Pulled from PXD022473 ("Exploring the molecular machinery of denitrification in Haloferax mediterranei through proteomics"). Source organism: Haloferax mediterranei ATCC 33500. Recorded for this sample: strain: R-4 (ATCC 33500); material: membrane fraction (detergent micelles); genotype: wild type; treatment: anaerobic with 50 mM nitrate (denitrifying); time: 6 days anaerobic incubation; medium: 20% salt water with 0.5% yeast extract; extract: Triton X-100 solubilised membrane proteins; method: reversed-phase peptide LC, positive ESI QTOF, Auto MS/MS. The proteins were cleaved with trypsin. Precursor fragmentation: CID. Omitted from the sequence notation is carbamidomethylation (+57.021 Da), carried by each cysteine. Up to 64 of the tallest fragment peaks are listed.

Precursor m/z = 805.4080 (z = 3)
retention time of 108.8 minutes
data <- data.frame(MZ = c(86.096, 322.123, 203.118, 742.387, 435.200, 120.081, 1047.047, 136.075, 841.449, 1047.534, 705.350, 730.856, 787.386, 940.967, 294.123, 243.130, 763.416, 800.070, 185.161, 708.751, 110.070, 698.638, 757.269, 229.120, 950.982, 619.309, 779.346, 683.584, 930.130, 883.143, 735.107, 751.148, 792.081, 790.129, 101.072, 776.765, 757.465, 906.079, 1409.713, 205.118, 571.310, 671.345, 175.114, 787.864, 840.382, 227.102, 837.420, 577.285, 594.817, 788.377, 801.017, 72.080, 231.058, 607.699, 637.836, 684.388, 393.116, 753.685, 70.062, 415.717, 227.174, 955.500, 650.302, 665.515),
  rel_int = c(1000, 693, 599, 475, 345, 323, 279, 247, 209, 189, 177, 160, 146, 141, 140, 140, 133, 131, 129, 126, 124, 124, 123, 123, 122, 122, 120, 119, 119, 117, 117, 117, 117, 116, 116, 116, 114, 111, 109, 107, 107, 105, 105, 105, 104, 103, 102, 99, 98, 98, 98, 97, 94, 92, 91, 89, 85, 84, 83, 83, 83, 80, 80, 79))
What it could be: {"(+43.01)-FMLVDDKLPELDNVASYVFR": "40%", "something else": "60%"}
Fragment matches: {"imm. L/I": 86.10, "b2": 322.12, "y6": 742.39, "b3": 435.20, "imm. F": 120.08, "y18++": 1047.05, "imm. Y": 136.08, "y7": 841.45, "y12++": 705.35, "b13++": 787.39, "y16++": 940.97, "a2": 294.12, "int. LD": 229.12, "y12": 1409.71, "y5": 671.35, "int. PE": 227.10, "imm. V": 72.08, "imm. P": 70.06, "y8": 955.50}